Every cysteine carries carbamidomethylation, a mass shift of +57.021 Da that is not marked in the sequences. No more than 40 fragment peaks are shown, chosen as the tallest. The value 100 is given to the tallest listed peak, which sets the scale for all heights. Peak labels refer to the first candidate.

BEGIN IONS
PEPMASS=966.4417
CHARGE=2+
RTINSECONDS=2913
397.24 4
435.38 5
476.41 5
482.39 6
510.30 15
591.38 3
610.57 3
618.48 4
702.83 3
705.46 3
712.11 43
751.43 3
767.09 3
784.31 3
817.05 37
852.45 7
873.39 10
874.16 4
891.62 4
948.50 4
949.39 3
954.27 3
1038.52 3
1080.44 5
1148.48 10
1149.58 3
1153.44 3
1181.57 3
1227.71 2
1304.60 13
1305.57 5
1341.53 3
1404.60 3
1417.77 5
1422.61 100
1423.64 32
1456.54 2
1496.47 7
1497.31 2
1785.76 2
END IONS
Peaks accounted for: 476.41 is y4+, 591.38 is y5+, 852.45 is y7+, 1038.52 is y9+, 1153.44 is y10+, 1422.61 is y13+, 712.11 is y13++, 817.05 is y15++, 873.39 is y16++, 397.24 is b4+, 510.30 is b5+, 1080.44 is b11+, 1181.57 is b12+, 1341.53 is b13+, 1456.54 is b14+, 1404.60 is y13-H2O+, 702.83 is y13-H2O++, 482.39 is a5+, 1423.64 is y13+ iso1
Proposed peptide: ADLPIPGDDSVTCN(deam)GLMR (prob. 0.99)
Matched intensity: 75%; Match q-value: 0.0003; Measured neutral mass: 1930.869 Da; Residues whose order the peaks leave open: A1-D2, P6-D8, S10-V11, G15-R18

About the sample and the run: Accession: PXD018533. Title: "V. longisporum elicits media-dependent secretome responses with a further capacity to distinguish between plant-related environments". Source organism: Verticillium longisporum. Supernatant proteins precipitated with TCA/acetone, separated by 12% SDS-PAGE, lanes cut into ten slices, in-gel trypsin digestion; C18 PepMap nano-LC with LTQ Velos Pro MS/MS; Proteome Discoverer Sequest/Mascot search, spectral counting. Sample conditions: strain: Vl43; material: culture supernatant (exoproteome); medium: simulated xylem medium; time: 4 days in test medium after 4 days pre-culture. Enzyme used for proteolysis: trypsin. Acquisition details: instrument LTQ Orbitrap Velos, fragmentation CID. Fragments were measured at unit resolution, so match them within 0.5 m/z.